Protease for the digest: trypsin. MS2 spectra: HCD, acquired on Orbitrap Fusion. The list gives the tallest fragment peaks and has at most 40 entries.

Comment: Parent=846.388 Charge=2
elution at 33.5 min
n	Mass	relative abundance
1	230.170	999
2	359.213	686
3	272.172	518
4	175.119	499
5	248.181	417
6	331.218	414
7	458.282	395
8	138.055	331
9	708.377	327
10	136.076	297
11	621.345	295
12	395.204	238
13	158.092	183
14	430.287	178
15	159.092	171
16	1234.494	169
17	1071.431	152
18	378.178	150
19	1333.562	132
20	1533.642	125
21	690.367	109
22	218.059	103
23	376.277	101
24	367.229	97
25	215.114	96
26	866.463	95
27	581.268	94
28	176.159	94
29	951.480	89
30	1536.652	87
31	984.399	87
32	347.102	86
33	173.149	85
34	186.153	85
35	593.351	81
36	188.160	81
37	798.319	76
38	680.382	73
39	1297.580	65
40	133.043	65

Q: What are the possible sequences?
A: (tmt)-EVYSWGC(cam)GEYGR (prob. 0.99)

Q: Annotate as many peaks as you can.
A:
133.043 imm C(cam)
136.076 imm Y
158.092 y(1)-NH3
159.092 imm W
175.119 y(1)
215.114 y(2)-NH3
218.059 internal GC(cam)
230.170 intact tag
331.218 a(1)
347.102 internal C(cam)GE
359.213 b(1)
378.178 y(3)-NH3
395.204 y(3)
430.287 a(2)
458.282 b(2)
581.268 y(5)
593.351 a(3)
621.345 b(3)
680.382 a(4)
690.367 b(4)-H2O
708.377 b(4)
798.319 y(7)
951.480 b(6)
984.399 y(8)
1071.431 y(9)
1234.494 y(10)
1297.580 b(9)
1333.562 y(11)

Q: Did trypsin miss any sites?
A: Zero missed sites.

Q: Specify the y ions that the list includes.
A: y1, y3, y5, y7, y8, y9, y10 and y11.